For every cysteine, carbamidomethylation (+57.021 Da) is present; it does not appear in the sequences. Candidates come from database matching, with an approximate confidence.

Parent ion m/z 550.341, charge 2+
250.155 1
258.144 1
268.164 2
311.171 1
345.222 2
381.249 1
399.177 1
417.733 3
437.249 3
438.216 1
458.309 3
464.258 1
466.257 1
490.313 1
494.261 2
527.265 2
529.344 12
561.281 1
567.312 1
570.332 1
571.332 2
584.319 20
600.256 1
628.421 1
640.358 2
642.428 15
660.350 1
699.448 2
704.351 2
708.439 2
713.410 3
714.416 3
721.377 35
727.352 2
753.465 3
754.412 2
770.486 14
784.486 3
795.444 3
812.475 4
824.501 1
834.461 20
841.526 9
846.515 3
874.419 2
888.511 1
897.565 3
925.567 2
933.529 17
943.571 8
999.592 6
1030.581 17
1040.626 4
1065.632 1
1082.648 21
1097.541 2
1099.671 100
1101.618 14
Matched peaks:
| m/z | ion |
|---|---|
| 458.309 | y4 |
| 529.344 | y5 |
| 628.421 | y6 |
| 699.448 | y7 |
| 846.515 | y8 |
| 943.571 | y9 |
| 571.332 | b5 |
| 713.410 | b7 |
| 812.475 | b8 |
| 925.567 | b9 |
| 795.444 | b8-NH3 |
| 784.486 | a8 |
| 897.565 | a9 |
| 1099.671 | precursor |
Candidate: RPFAVAAVLR
Est. probability: 90%
Monoisotopic mass: 1098.6662 Da
Backbone bonds with an ion: 9 of 9
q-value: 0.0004
Source protein: Phenylalanine--tRNA ligase beta subunit (Farsb, Q9WUA2)
Protein positions: 118-127
Protein's organism: Mus musculus
Termini: one end was not made by the enzyme
Stretches of unproven order: none
Probably co-isolated: VGTAQLALVAR [z=2] - b3 258.144, y3 345.222, y6 642.428, y7 770.486, y8 841.526, y10 999.592

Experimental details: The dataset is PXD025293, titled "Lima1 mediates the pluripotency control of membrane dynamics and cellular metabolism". The sample under study is from Mus musculus. Experimental condition: treatment: proximity-dependent biotinylation of Lima1 interactors; extract: anti-biotin antibody enrichment of biotinylated peptides. The peptides come from proteins digested with trypsin. The instrument was timsTOF Pro. Note that fragments of known charge are reported as if singly charged.